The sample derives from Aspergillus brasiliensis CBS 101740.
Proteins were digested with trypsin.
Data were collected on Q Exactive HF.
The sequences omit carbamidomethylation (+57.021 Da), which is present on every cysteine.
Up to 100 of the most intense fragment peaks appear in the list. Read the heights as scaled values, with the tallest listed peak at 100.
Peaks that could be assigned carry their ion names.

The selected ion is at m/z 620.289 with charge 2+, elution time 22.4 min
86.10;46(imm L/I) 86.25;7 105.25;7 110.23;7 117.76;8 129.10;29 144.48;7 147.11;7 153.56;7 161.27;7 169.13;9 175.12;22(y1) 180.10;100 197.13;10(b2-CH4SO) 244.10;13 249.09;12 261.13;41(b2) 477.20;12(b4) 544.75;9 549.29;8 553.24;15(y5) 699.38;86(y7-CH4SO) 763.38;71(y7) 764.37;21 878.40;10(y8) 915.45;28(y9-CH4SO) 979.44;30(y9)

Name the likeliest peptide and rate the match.
IM(ox)TDPISGM(ox)SR, 0.99

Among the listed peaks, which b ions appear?
b2 and b4.

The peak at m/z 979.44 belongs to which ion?
The ion observed at m/z 979.44 is y9. It represents the last 9 residues (TDPISGMSR), charge 1+.

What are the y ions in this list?
y1, y5, y7, y8 and y9.